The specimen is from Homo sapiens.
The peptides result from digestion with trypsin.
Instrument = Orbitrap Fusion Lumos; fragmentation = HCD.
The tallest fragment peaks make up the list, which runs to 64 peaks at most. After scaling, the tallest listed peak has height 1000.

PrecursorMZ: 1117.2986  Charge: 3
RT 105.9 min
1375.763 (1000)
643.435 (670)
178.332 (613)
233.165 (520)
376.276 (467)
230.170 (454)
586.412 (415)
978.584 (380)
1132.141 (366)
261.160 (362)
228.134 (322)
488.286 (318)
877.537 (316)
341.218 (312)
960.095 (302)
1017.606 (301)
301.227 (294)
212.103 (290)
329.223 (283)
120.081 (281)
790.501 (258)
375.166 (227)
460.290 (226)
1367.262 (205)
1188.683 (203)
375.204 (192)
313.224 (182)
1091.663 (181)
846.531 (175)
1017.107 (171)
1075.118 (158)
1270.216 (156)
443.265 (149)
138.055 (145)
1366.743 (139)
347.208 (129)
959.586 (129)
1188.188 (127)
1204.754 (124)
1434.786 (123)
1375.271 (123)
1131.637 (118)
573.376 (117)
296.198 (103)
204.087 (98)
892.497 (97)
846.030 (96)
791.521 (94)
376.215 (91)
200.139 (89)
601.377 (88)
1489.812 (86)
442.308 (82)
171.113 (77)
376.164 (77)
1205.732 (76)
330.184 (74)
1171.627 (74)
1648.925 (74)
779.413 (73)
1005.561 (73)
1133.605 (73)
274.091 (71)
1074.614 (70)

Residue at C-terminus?
Lysine [K].

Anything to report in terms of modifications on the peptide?
Yes, namely a TMT 6/10/11-plex tag on K16 and a TMT 6/10/11-plex tag on K26.

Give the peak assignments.
376.276 is y1, 586.412 is y3, 643.435 is y4, 790.501 is y5, 877.537 is y6, 978.584 is y7, 1091.663 is y8, 1204.754 is y9, 846.030 is y11^2, 959.586 is y13^2, 1017.107 is y14^2, 1074.614 is y15^2, 1131.637 is y16^2, 1188.188 is y17^2, 1375.271 is y20^2, 261.160 is b2, 488.286 is b5, 601.377 is b6, 1366.743 is y20-17^2, 233.165 is a2, 460.290 is a5, 573.376 is a6, 228.134 is int. IGG, 341.218 is int. IGGL, 375.166 is int. PNY, 375.204 is int. FIGG, 120.081 is immonium F, 230.170 is cleaved tag, 846.531 is y11^2+i, 1017.606 is y14^2+i, 1075.118 is y15^2+i, 1188.683 is y17^2+i

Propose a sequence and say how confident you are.
#1 LFIGGLPNYLNDDQVK(tmt)ELLTSFGPLK(tmt): 99%

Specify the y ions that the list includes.
y1, y3, y4, y5, y6, y7, y8, y9, y11, y13, y14, y15, y16, y17 and y20.

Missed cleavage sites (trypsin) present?
1 found, after K16.

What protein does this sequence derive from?
Splicing factor U2AF 65 kDa subunit (U2AF2, P26368), residues 261 to 286.